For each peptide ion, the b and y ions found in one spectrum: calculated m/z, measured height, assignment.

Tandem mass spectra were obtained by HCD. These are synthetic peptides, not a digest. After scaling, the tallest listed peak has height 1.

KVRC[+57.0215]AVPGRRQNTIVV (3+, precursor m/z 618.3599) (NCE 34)
118.086:0.39 "y1",
217.155:0.52 "y2",
357.708:0.57 "b6++",
384.272:0.10 "b3",
512.795:0.09 "b9++",
570.336:1.00 "y10++",
590.846:0.09 "b10++",
655.389:0.13 "y12++",
714.408:0.20 "b6",
735.404:0.40 "y13++",
811.461:0.21 "b7",
813.454:0.09 "y14++",
818.962:0.15 "b14++",
829.489:0.08 "y7"

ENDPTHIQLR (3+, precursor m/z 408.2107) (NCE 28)
175.119:0.07 "y1",
244.093:0.01 "b2",
265.176:0.04 "y4++",
288.203:0.14 "y2",
333.706:0.51 "y5++",
384.230:0.62 "y6++",
416.262:0.29 "y3",
432.756:1.00 "y7++",
490.270:0.35 "y8++",
529.346:0.41 "y4",
547.291:0.08 "y9++",
666.405:0.22 "y5",
767.452:0.10 "y6",
864.505:0.02 "y7"

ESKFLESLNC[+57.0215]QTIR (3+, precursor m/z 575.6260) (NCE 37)
175.119:0.48 "y1",
217.082:0.04 "b2",
288.203:0.17 "y2",
303.168:0.02 "b5++",
339.174:0.04 "y5++",
345.177:0.03 "b3",
389.251:0.48 "y3",
492.245:0.12 "b4",
517.309:0.36 "y4",
605.329:0.10 "b5",
677.340:0.72 "y5",
734.372:0.05 "b6",
791.383:1.00 "y6",
821.404:0.08 "b7",
904.467:0.09 "y7",
934.488:0.02 "b8",
991.499:0.10 "y8",
1233.626:0.02 "y10"

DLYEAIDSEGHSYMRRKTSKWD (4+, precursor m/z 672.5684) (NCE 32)
134.045:0.08 "y1",
229.118:0.89 "b2",
320.124:0.09 "y2",
392.182:0.20 "b3",
448.219:0.02 "y3",
521.224:0.08 "b4",
532.268:0.04 "y12+++",
535.251:0.01 "y4",
551.276:0.03 "y13+++",
592.261:0.08 "b5",
594.290:0.05 "y14+++",
623.300:0.30 "y15+++",
636.299:0.02 "y5",
661.643:0.40 "y16+++",
685.854:0.03 "y10++",
699.337:0.45 "y17+++",
723.016:0.72 "y18+++",
729.370:0.08 "y11++",
766.031:0.28 "y19+++",
797.899:0.05 "y12++",
820.385:0.29 "y20+++",
826.410:0.25 "y13++",
890.931:0.08 "y14++",
920.495:0.02 "y7",
934.447:0.61 "y15++",
991.961:1.00 "y16++",
1048.503:0.27 "y17++",
1084.021:0.49 "y18++",
1148.542:0.10 "y19++"

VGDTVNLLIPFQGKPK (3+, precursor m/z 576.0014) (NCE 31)
147.113:0.04 "y1",
157.097:0.09 "b2",
244.166:0.12 "y2",
272.124:0.05 "b3",
352.708:0.01 "y6++",
372.261:0.02 "y3",
401.235:0.39 "y7++",
429.282:0.08 "y4",
457.777:0.04 "y8++",
472.240:0.02 "b5",
514.319:0.01 "y9++",
557.341:0.12 "y5",
570.861:0.01 "y10++",
586.283:0.09 "b6",
627.882:0.03 "y11++",
677.416:0.02 "y12++",
699.367:0.18 "b7",
704.409:0.11 "y6",
727.940:0.02 "y13++",
785.454:0.03 "y14++",
801.462:1.00 "y7",
812.451:0.11 "b8",
813.964:0.09 "y15++",
914.546:0.19 "y8",
925.535:0.02 "b9",
1027.630:0.10 "y9",
1140.714:0.02 "y10",
1254.757:0.03 "y11"